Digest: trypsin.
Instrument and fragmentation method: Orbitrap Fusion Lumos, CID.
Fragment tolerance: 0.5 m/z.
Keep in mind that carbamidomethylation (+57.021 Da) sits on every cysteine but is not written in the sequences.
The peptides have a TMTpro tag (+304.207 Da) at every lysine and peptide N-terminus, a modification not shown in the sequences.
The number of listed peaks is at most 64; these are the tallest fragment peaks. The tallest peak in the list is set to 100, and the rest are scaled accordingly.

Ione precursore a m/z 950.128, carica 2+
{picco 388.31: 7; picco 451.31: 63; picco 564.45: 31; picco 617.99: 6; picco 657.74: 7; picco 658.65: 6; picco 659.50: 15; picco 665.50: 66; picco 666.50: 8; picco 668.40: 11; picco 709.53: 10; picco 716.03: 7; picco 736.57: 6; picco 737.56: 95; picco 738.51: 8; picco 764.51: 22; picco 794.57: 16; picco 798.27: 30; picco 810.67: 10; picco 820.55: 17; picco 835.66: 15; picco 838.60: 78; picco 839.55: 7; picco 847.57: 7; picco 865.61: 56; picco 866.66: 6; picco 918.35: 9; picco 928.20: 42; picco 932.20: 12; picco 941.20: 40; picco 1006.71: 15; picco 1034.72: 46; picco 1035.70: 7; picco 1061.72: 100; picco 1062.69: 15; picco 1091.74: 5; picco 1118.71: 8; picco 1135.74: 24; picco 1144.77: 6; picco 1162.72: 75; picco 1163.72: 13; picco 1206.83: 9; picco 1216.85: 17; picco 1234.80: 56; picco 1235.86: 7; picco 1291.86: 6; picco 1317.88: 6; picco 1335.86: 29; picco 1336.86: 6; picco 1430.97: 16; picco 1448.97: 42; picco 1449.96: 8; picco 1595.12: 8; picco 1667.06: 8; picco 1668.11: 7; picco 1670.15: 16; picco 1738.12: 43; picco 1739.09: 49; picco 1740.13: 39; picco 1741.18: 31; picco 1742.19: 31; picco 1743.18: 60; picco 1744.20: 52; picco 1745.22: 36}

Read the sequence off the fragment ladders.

For precursor m/z 950.128 and charge 2+: neutral mass 1898.241 Da.

y series | from C-terminus | start H2O + H+ (19.018):
y1 451.31: +432.29 = K(+304.21)
y2 564.45: +113.14 = L/I
y3 665.50: +101.05 = T
y4 764.51: +99.01 = V
y5 865.61: +101.10 = T
y7 1061.72: +196.11 = possibly P + V
y8 1162.72: +101.00 = T
Delta (MH+ - last y): 736.53 = K(+304.21) with the terminal +304.21

b ions, from the N-terminus, starting at a proton (1.007):
b1 737.56: +736.55 = K(+304.21) with the terminal +304.21
b2 838.60: +101.04 = T
b4 1034.72: +196.12 = possibly P + V
b5 1135.74: +101.02 = T
b6 1234.80: +99.06 = V
b7 1335.86: +101.06 = T
b8 1448.97: +113.11 = L/I
Interval from the last b ion to the full peptide (MH+ less H2O): 432.27 = K(+304.21)

The steps fix KT[196.12 Da]TVTLK, where a mass stands for residues that they leave open. L = Leu or Ile.

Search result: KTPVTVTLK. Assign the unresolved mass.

196.12: PV, 196.121 by calculation
Total: 1898.239 Da calculated, 1898.241 Da from the precursor.

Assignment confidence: 99%
Peak assignments:
  451.31 y1
  564.45 y2
  617.99 b6++
  659.50 b7-H2O++
  665.50 y3
  666.50 y3 M+1
  668.40 b7++
  709.53 a1
  737.56 b1
  738.51 b1 M+1
  764.51 y4
  810.67 a2
  820.55 b2-H2O
  838.60 b2
  839.55 b2 M+1
  847.57 y5-H2O
  865.61 y5
  866.66 y5 M+1
  941.20 precursor-H2O++
  1006.71 a4
  1034.72 b4
  1035.70 b4 M+1
  1061.72 y7
  1062.69 y7 M+1
  1118.71 b5-NH3
  1135.74 b5
  1144.77 y8-H2O
  1162.72 y8
  1163.72 y8 M+1
  1206.83 a6
  1216.85 b6-H2O
  1234.80 b6
  1235.86 b6 M+1
  1317.88 b7-H2O
  1335.86 b7
  1336.86 b7 M+1
  1430.97 b8-H2O
  1448.97 b8
  1449.96 b8 M+1